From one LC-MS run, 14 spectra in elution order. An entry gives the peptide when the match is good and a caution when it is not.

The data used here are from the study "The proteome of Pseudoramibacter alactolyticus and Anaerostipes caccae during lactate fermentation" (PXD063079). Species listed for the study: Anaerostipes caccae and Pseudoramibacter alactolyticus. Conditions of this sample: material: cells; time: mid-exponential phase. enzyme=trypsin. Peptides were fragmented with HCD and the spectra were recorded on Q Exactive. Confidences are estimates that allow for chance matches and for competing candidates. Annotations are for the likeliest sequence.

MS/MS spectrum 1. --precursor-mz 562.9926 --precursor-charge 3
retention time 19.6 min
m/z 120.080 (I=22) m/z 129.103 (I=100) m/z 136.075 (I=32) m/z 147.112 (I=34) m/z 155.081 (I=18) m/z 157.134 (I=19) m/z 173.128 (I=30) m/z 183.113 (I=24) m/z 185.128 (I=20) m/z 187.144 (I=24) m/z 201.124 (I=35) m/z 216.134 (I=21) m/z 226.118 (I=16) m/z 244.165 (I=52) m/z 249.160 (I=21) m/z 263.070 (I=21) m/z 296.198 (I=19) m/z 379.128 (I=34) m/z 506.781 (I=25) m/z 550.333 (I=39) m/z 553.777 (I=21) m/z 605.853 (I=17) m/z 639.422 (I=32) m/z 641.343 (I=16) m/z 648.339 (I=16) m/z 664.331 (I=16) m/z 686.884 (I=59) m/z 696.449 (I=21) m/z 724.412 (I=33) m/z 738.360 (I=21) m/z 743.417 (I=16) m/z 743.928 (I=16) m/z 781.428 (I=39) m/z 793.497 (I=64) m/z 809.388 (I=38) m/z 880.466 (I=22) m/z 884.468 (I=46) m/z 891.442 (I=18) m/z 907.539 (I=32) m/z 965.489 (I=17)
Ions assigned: 129.103 (y1-H2O); 793.497 (y8); 686.884 (y13++); 244.165 (y2); 550.333 (int. PGPLGK); 201.124 (b2); 147.112 (y1); 907.539 (y9); 136.075 (imm(Y)); 639.422 (y6); 173.128 (a2); 183.113 (b2-H2O); 696.449 (y7); 296.198 (b3-H2O)
Proposed peptide: VTIYSSKNPGPLGKPK selected as M+1
Estimated probability: 0.99

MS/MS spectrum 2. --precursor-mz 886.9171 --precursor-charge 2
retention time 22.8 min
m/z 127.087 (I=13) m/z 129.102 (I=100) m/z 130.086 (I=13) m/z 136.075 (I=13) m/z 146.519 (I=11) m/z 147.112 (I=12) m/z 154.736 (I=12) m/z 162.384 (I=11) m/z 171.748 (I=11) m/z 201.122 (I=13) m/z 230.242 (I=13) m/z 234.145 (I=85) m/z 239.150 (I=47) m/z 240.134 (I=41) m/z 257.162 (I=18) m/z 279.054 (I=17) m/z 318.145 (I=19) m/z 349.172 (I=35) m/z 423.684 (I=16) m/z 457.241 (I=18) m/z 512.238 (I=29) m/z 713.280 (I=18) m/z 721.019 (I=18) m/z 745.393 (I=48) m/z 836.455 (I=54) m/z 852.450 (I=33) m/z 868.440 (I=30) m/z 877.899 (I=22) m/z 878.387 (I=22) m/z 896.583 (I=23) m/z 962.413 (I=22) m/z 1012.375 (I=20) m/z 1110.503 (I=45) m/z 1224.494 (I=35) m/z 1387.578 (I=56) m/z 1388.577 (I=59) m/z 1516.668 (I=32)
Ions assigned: 129.102 (y1-H2O); 234.145 (y2); 1388.577 (y11 isotope); 1387.578 (y11); 239.150 (b2-H2O); 240.134 (b2-NH3); 1224.494 (y10); 349.172 (y3); 512.238 (y4); 877.899 (p-NH3++); 962.413 (y8); 257.162 (b2); 136.075 (imm(Y)); 130.086 (y1-NH3); 147.112 (y1)
Proposed peptide: KQKYDFSEAYYDSK selected as M+1
Estimated probability: 0.99

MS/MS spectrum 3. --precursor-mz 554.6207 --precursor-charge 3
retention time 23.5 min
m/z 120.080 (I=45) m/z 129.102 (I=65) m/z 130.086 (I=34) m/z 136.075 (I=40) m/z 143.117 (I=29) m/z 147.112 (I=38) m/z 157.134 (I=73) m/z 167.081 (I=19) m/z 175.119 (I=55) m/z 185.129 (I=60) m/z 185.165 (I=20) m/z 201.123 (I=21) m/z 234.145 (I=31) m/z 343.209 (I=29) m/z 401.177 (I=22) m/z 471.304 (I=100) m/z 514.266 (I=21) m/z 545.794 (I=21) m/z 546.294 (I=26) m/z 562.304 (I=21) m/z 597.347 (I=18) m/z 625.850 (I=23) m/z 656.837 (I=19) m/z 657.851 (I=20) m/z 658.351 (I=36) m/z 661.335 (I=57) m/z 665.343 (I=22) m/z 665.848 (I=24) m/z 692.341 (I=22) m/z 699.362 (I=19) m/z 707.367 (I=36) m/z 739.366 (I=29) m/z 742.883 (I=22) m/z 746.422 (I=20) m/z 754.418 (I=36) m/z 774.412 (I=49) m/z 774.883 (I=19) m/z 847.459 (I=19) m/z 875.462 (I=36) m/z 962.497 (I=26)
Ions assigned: 471.304 (y4); 157.134 (a2); 185.129 (b2); 175.119 (y1); 707.367 (y13-CH4SO++); 754.418 (y7); 343.209 (y3); 739.366 (y13++); 665.848 (y12++); 742.883 (y14-CH4SO++); 774.883 (y14++); 656.837 (y12-H2O++)
Proposed peptide: LAM(ox)GM(diox)SLRPADKPAR
Estimated probability: 0.85

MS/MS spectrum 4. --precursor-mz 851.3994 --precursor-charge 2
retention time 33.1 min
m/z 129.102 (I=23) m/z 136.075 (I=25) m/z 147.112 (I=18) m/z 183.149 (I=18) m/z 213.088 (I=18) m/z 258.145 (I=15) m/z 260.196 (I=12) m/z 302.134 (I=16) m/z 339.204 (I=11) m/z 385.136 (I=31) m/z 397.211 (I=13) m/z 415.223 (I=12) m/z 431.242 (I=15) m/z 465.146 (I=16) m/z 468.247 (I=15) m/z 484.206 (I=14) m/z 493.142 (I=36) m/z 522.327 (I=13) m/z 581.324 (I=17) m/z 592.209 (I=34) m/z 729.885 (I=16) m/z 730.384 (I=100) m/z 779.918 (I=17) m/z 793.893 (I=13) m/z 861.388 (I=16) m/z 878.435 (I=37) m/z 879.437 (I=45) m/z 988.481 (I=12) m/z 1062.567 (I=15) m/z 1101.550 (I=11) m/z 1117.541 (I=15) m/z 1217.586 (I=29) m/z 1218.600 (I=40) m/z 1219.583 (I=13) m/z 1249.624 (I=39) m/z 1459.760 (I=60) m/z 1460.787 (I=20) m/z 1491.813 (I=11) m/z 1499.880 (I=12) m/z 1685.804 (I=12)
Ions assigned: 730.384 (y6); 385.136 (b4); 1217.586 (y10); 129.102 (y1-H2O); 147.112 (y1); 431.242 (y3); 484.206 (b5); 988.481 (y8)
Proposed peptide: DGPDVTQEELADHFK selected as M+1
Estimated probability: 0.85

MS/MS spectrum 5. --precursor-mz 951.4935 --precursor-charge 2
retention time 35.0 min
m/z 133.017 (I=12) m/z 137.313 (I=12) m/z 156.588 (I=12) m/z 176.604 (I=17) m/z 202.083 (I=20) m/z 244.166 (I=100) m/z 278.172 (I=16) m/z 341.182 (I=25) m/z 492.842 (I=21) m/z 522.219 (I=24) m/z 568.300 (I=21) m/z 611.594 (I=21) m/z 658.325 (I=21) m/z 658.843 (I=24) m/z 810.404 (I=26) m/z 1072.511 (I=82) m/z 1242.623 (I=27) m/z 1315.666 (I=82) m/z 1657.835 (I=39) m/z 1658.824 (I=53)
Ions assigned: 244.166 (y2); 1315.666 (y14); 1657.835 (b18); 341.182 (y3-H2O); 658.325 (y14++); 568.300 (b6-H2O); 202.083 (b2)
Proposed peptide: NSLTGLPIGGGKGGADFDPK selected as M+1
Estimated probability: 0.60

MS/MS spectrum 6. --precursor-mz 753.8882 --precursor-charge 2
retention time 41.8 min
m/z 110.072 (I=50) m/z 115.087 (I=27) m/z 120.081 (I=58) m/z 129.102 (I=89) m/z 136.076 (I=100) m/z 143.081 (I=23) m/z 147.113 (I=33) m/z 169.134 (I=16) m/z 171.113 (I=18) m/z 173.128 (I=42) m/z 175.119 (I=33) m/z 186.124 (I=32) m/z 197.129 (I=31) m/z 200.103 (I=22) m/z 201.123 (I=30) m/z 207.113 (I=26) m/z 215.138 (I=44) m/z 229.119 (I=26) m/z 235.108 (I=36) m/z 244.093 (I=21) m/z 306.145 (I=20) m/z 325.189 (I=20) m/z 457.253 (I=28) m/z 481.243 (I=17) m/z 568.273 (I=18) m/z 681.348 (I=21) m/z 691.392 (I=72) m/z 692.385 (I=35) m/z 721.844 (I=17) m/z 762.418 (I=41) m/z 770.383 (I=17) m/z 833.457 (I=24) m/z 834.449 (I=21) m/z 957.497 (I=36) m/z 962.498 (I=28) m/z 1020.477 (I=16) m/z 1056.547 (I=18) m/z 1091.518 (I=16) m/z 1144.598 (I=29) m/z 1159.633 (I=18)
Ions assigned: 136.076 (imm(Y)); 129.102 (y1-H2O); 957.497 (y8); 147.113 (y1); 186.124 (y2-H2O); 115.087 (a2); 143.081 (b2); 200.103 (b3); 568.273 (y5); 481.243 (y4)
Proposed peptide: AAGYSVYILSNYGK selected as M+1
Estimated probability: 0.95

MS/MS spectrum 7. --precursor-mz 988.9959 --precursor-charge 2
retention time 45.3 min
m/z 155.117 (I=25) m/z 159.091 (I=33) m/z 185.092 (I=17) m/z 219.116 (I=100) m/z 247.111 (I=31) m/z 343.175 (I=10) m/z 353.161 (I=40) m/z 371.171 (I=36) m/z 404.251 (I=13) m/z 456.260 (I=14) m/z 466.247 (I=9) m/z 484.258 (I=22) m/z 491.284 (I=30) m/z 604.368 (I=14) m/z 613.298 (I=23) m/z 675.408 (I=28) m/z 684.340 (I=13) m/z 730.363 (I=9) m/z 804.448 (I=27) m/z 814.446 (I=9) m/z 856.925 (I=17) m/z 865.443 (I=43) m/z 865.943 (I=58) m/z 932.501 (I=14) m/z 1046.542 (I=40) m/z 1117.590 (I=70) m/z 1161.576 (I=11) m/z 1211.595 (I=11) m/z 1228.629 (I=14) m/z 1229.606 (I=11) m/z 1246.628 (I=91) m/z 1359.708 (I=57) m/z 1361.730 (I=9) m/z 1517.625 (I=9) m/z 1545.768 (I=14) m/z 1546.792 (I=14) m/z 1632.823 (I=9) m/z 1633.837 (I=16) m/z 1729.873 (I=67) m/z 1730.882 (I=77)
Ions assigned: 219.116 (a2); 1246.628 (y12); 1730.882 (y16 isotope); 1117.590 (y11); 1729.873 (y16); 865.943 (y16++ isotope); 1359.708 (y13); 865.443 (y16++); 353.161 (int. PSW-H2O); 1046.542 (y10); 371.171 (int. PSW); 159.091 (imm(W)); 247.111 (b2); 491.284 (y5); 675.408 (y7); 804.448 (y8); 613.298 (int. PSWLE); 484.258 (int. PSWL); 856.925 (y16-NH3++); 185.092 (int. PS); 1633.837 (y15 isotope); 604.368 (y6); 932.501 (y9); 1228.629 (y12-H2O); 1545.768 (y14); 684.340 (int. PSWLEA); 404.251 (y4); 1229.606 (y12-NH3); 1632.823 (y15); 730.363 (b6)
Proposed peptide: M(ox)VPSWLEANQEALSGTVK selected as M+1
Estimated probability: 0.99

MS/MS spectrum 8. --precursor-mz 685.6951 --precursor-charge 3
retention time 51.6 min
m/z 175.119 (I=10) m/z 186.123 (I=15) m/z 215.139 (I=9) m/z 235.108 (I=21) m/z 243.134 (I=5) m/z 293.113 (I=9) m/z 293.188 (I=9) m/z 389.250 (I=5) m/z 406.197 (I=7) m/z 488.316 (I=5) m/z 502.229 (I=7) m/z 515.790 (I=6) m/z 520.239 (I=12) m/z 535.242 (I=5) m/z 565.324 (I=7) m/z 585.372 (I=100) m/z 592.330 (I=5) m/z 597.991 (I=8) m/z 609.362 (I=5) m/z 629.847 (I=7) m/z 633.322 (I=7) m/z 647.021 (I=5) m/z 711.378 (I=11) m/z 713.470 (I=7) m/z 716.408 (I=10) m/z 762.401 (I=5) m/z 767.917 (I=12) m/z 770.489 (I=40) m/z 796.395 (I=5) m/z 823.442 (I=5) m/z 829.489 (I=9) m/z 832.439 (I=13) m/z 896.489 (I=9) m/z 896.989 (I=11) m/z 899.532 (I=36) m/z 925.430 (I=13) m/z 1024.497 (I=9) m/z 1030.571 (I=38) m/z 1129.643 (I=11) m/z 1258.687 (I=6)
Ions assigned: 585.372 (y5); 770.489 (y7); 1030.571 (y9); 899.532 (y8); 235.108 (a2); 186.123 (y3-H2O++); 925.430 (b7); 832.439 (y14++); 767.917 (y13++); 520.239 (b4); 1129.643 (y10); 896.989 (y15++ isotope); 711.378 (y12++); 175.119 (y1); 293.113 (int. YE); 1024.497 (b8); 215.139 (int. TI); 293.188 (y5++); 896.489 (y15++); 597.991 (y15+++); 502.229 (b4-H2O); 629.847 (y11++); 406.197 (int. ELY); 713.470 (y6); 633.322 (b5); 565.324 (y10++); 1258.687 (y11); 515.790 (y9++); 535.242 (int. ELYE); 796.395 (b6); 389.250 (y3); 823.442 (y14-H2O++); 488.316 (y4); 243.134 (int. EL); 647.021 (y16+++)
Proposed peptide: DFKELYEVMEGKPVTIR selected as M+1
Estimated probability: 0.99

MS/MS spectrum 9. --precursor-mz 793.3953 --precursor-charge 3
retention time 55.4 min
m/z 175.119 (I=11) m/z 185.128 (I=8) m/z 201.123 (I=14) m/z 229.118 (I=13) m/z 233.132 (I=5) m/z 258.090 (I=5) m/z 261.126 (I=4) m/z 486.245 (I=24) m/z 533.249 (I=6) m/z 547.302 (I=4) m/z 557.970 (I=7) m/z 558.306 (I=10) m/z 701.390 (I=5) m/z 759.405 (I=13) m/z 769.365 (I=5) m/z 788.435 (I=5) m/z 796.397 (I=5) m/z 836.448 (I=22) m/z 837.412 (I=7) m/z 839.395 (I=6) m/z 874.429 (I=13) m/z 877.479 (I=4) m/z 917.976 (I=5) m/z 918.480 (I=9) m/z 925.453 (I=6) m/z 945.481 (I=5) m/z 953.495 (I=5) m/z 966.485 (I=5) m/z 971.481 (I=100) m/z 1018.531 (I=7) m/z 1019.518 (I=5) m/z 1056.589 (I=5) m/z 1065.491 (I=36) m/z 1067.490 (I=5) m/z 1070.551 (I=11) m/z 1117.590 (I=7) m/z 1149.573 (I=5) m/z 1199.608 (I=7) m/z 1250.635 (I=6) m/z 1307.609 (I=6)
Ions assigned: 971.481 (y8); 1065.491 (b9); 486.245 (y8++); 201.123 (int. ID-CO); 759.405 (y6); 874.429 (y7); 229.118 (int. ID); 1070.551 (y9); 175.119 (y1); 185.128 (int. AL); 1199.608 (y10); 1307.609 (b11); 533.249 (b9++)
Proposed peptide: DMKIDYALDIEVPDENIIDR selected as M+1
Estimated probability: 0.90

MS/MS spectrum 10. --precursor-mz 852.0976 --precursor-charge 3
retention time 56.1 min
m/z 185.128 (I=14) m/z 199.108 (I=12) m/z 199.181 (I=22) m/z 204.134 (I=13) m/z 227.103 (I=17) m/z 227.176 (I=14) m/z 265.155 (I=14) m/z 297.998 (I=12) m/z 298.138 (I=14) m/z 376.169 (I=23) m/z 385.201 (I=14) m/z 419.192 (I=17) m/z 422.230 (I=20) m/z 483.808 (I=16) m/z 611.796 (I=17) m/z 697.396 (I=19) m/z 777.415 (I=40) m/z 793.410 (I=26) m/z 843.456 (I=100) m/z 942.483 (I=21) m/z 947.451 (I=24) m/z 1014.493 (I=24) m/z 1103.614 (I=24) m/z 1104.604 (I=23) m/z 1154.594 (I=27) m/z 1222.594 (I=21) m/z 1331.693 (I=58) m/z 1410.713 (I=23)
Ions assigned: 843.456 (y7); 1331.693 (y11); 1103.614 (y9); 376.169 (int. PMF); 1222.594 (b11); 422.230 (y7++); 611.796 (b11++)
Proposed peptide: FKETGVENVAM(ox)PMFIPESLLER selected as M+1
Estimated probability: 0.60

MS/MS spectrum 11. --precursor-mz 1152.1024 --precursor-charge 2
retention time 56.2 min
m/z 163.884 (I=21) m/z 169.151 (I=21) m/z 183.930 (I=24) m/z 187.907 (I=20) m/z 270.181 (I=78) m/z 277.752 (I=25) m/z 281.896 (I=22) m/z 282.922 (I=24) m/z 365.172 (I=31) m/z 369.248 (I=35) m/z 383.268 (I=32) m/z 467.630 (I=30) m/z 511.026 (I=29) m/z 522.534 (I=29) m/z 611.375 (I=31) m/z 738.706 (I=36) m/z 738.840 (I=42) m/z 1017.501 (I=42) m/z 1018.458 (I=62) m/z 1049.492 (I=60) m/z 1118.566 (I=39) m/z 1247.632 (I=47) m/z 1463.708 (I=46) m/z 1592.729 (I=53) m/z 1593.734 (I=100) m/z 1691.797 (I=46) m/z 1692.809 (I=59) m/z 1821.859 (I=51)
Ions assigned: 1593.734 (y14 isotope); 270.181 (b3); 1049.492 (y9); 1692.809 (y15 isotope); 1592.729 (y14); 1247.632 (y11); 1691.797 (y15); 1463.708 (y13); 369.248 (int. GVLV); 383.268 (b4); 611.375 (b6)
Proposed peptide: IGVLVEVETDVVNDDIKEMGK selected as M+1
Estimated probability: 0.90

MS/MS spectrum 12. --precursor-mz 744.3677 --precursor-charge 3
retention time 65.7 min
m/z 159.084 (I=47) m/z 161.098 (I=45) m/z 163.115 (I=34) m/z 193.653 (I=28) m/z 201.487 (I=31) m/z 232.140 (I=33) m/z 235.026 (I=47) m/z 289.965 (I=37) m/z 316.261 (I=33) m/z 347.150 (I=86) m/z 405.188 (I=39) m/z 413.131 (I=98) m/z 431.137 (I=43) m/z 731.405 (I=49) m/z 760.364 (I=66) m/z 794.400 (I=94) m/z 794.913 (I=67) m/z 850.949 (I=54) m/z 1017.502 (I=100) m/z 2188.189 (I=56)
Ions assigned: 1017.502 (y9); 413.131 (b4-H2O); 794.400 (y15++); 760.364 (y7); 850.949 (y16++); 431.137 (b4); 232.140 (y2)
Proposed peptide: EDADVITAVEAVEKELGNDGR selected as M+1
Estimated probability: 0.90

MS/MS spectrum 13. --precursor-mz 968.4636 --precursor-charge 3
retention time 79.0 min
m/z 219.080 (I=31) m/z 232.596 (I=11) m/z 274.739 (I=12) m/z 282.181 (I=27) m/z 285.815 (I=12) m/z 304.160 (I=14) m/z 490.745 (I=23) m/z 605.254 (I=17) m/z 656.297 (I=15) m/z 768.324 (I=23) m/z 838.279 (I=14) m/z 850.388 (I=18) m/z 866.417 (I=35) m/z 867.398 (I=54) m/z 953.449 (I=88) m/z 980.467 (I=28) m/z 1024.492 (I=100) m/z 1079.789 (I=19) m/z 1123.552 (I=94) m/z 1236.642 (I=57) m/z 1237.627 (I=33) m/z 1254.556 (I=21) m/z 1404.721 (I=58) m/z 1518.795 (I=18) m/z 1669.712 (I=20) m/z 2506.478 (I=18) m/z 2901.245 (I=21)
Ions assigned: 1024.492 (y8); 1123.552 (y9); 953.449 (y7); 1404.721 (y12); 1236.642 (y10); 867.398 (b8); 866.417 (y6); 219.080 (b2); 980.467 (b9); 282.181 (int. PAL); 768.324 (b7); 1518.795 (y13); 605.254 (b6); 304.160 (y2)
Proposed peptide: M(ox)ASLADYVISDAMNPALVASTQWFER selected as M+1
Estimated probability: 0.90
Competing matches: M(ox)ASLADYVISDAMN(deam)PALVASTQWFER (0.10)

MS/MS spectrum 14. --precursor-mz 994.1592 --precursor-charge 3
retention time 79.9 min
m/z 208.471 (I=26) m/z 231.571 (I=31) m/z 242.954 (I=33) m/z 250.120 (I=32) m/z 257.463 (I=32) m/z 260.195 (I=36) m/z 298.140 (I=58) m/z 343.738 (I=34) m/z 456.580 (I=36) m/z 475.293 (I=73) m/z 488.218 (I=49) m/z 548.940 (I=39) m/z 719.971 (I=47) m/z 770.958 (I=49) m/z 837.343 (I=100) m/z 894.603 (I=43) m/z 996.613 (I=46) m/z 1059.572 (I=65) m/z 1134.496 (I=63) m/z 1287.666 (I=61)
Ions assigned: 837.343 (b8); 475.293 (y4); 1059.572 (y9); 1134.496 (b11); 1287.666 (y11); 298.140 (int. PEA); 260.195 (y2)
Proposed peptide: AM(ox)LDDAGFPEAIISASSDLDENLIQSLK selected as M+1
Estimated probability: 0.60